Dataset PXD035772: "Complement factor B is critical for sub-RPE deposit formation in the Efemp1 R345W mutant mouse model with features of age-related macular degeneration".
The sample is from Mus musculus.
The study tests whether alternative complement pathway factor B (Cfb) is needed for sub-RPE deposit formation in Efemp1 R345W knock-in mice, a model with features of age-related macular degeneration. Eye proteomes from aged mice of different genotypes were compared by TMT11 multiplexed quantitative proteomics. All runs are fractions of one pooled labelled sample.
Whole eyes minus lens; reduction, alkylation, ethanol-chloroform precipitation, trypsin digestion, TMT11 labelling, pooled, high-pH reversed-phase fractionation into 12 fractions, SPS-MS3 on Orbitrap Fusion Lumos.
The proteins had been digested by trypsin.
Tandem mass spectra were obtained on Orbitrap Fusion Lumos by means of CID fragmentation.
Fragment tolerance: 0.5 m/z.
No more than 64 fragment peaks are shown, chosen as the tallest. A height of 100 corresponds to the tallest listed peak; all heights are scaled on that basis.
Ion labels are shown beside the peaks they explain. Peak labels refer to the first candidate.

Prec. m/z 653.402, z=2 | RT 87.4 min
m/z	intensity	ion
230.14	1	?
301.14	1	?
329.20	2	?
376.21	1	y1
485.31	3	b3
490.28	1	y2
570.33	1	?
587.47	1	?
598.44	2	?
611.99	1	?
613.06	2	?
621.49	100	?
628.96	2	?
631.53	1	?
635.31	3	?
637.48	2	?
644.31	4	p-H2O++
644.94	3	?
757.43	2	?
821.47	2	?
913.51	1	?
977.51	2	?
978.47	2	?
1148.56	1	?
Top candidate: (tmt)-VGVIM(ox)ANK(tmt) (highly likely)
Modified residues: a TMT 6/10/11-plex tag on the N-terminus, oxidation on M5 and a TMT 6/10/11-plex tag on K8; Formula: C52[13C]8H106N12[15N]2O15S; Matched intensity: 6%; Bonds covered: 3 of 7; Protein: SH3 and cysteine-rich domain-containing protein 3 (Stac3, Q8BZ71); Residues: 178-185; Neutral mass: 1304.789 Da; Residues the ladder does not order: V1-V3, I4-A6